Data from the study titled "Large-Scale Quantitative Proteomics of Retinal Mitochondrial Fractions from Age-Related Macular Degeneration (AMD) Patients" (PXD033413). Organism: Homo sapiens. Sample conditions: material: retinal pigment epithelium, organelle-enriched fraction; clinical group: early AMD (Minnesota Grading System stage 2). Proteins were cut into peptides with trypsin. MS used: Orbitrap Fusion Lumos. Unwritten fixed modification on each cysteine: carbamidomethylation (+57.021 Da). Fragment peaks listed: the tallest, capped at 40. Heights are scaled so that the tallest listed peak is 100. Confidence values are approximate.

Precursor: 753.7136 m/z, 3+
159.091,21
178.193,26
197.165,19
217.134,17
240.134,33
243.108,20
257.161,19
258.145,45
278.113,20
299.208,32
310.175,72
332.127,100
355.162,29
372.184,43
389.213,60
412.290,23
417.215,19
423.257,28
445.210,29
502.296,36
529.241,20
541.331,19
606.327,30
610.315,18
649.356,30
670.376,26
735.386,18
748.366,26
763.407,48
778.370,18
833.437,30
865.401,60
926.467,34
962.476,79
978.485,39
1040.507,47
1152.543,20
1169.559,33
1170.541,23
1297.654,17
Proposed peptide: KGILEEYEKENYNFLNQK
How sure: 99%
Share of listed intensity explained: 53%
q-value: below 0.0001
Taxon: Homo sapiens
Peak annotations: 243.11 is int. NQ; 257.16 is y2-H2O; 258.15 is y2-NH3; 278.11 is int. NY; 299.21 is b3; 372.18 is y3-NH3; 389.21 is y3; 412.29 is b4; 502.30 is y4; 541.33 is b5; 610.32 is b10++; 649.36 is y5; 670.38 is b6; 763.41 is y6; 833.44 is b7; 926.47 is y7; 962.48 is b8; 1040.51 is y8; 1152.54 is y9-NH3; 1169.56 is y9; 1297.65 is y10